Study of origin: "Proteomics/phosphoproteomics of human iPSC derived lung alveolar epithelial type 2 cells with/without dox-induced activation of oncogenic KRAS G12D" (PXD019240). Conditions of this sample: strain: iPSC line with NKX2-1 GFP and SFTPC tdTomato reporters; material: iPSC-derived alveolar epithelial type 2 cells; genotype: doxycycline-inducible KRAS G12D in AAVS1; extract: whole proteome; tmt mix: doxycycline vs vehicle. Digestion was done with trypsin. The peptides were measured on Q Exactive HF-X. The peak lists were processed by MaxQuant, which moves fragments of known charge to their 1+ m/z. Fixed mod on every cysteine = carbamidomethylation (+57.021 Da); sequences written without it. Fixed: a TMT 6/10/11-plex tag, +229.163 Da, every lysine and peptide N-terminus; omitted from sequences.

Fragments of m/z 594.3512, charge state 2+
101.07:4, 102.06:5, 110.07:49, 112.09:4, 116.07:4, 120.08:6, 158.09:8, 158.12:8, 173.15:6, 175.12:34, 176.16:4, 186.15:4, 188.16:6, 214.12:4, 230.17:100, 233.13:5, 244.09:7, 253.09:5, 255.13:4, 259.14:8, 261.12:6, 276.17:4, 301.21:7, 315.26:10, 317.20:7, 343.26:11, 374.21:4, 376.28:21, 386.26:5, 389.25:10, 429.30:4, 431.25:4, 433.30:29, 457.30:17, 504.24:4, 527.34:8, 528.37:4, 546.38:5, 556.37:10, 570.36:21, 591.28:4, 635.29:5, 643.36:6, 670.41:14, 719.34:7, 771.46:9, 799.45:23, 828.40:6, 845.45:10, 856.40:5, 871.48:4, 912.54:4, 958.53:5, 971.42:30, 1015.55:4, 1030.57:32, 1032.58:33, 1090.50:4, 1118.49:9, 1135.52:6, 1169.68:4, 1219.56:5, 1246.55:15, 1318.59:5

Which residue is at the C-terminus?
Arginine, i.e. R.

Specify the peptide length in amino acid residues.
Number of residues: 8.

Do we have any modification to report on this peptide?
None to report.

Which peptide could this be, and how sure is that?
INVNEITR
Confidence: 0.99

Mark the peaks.
imm. E 102.06; imm. R-NH3 112.09; y1-NH3+ 158.09; y1+ 175.12; intact tag 230.17; y2-NH3+ 259.14; y2+ 276.17; a1+ 315.26; b1+ 343.26; y3+ 389.25; a2+ 429.30; b2+ 457.30; a3+ 528.37; b3+ 556.37; b4+ 670.41; a5+ 771.46; b5+ 799.45; y7+ 845.45; b6+ 912.54

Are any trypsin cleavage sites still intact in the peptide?
The peptide contains none.

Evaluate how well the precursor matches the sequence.
Calc. m/z 594.3509, error +0.5 ppm.